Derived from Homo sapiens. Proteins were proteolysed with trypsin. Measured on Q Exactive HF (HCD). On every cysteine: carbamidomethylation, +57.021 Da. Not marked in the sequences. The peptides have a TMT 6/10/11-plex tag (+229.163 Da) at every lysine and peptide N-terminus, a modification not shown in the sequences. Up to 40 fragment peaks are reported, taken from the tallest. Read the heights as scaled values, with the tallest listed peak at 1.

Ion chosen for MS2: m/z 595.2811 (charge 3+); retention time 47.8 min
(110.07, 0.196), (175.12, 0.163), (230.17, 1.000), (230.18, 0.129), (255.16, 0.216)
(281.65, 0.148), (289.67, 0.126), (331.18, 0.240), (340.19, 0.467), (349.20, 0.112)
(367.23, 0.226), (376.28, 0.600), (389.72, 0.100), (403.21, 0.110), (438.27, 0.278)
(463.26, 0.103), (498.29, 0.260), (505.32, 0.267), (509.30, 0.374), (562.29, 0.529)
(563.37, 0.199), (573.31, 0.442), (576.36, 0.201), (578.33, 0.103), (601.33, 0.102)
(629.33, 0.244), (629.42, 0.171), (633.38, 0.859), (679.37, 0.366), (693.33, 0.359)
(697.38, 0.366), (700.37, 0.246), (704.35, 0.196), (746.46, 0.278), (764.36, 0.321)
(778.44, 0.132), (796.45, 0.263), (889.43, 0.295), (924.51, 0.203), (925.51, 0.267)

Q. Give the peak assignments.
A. 175.12 y1 +R, 403.21 y3 +NN, 573.31 y5 +GI, 704.35 y6 +M, 889.43 y9 +GGA, 562.29 b3 +M(ox)GQ, 693.33 b4 +M, 764.36 b5 +A, 498.29 b3-CH4SO, 629.33 b4-CH4SO, 700.37 b5-CH4SO, 230.17 intact tag

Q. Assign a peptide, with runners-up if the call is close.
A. {"M(ox)GQMAMGGAMGINNR": "99%"}
Further peaks fit a co-eluting peptide: HAASTVQILGAEK, charge 3, m/z 595.02; its peaks: 376.28 y1, 438.27 b2, 505.32 y2, 509.30 b3, 576.36 y3, 633.38 y4, 697.38 b5, 746.46 y5, 796.45 b6, 924.51 b7